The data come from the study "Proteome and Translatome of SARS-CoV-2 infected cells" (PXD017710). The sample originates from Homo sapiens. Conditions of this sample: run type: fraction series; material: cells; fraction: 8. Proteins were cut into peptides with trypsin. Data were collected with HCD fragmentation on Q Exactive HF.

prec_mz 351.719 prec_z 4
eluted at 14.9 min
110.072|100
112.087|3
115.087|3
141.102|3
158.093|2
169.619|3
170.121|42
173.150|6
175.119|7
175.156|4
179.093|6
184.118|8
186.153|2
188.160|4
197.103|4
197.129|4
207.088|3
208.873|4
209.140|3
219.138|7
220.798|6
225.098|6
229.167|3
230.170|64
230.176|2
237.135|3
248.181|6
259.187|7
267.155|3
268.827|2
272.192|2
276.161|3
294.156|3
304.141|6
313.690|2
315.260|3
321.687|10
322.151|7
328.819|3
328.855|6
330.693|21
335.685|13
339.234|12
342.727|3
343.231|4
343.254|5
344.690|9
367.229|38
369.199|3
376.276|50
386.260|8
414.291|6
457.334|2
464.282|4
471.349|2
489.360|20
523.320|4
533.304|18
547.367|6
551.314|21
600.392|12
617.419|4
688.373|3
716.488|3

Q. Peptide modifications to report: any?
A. Yes, modified as follows: a TMT 6/10/11-plex tag on the N-terminus and a TMT 6/10/11-plex tag on K8.

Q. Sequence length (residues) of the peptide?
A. It contains 8 residues.

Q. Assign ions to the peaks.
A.
376.276  y1+
489.360  y2+
617.419  y3+
716.488  y4+
367.229  b1+
184.118  b1++
464.282  b2+
551.314  b3+
276.161  b3++
688.373  b4+
344.690  b4++
471.349  y2-H2O+
600.392  y3-NH3+
533.304  b3-H2O+
267.155  b3-H2O++
335.685  b4-H2O++
339.234  a1+
523.320  a3+
197.103  SH-CO internal
207.088  SH-H2O internal
209.140  HV-CO internal
225.098  SH internal
237.135  HV internal
304.141  PSH-H2O internal
322.151  PSH internal
110.072  imm H
230.170  whole tag

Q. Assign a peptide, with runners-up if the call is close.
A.
  [TMT6plex]-HPSHVQLK[TMT6plex] [99%]

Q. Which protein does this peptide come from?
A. Metallophosphoesterase 1 (MPPE1, Q53F39), residues 145 to 152.

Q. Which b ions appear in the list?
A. b1, b2, b3 and b4.